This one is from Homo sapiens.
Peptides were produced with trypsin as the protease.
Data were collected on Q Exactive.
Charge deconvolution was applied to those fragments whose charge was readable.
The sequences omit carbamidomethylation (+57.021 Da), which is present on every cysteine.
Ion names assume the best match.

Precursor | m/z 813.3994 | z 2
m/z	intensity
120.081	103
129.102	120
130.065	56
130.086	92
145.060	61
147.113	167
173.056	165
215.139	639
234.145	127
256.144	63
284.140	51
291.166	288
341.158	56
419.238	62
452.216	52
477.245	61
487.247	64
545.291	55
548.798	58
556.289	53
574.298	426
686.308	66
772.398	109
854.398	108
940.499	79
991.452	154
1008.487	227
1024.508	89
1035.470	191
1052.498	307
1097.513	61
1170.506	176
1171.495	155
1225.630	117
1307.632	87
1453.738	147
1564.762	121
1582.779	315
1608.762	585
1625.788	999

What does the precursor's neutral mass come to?
Taking the proton mass 1.00728 off the m/z and then multiplying by 2 gives 1624.784 Da.

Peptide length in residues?
14 residues long.

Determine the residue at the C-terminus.
The residue is lysine (K).

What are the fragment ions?
prec (1625.788) | y5 (574.298) | b9 (1052.498) | y3 (291.166) | b9-NH3 (1035.470) | y1 (147.113) | b1 (173.056) | y13 (1453.738) | y2 (234.145) | y1-H2O (129.102) | y11 (1225.630) | y7 (772.398) | b7 (854.398) | y1-NH3 (130.086) | a9 (1024.508) | b5 (686.308) | a1 (145.060) | y4 (477.245) | y10++ (548.798) | int(PWG) (341.158) | y5-H2O (556.289)

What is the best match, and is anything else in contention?
[Carbamyl]-EVEERPAPTPWGSK, 90%

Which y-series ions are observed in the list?
y1, y2, y3, y4, y5, y7, y10, y11 and y13.

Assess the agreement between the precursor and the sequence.
From the calculated m/z, 813.3995, an error of -0.2 ppm follows.

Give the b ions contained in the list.
b1, b5, b7 and b9.

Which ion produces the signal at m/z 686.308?
The peak at m/z 686.308 is the ion b5, which here means the first 5 residues (EVEER), charge 1+.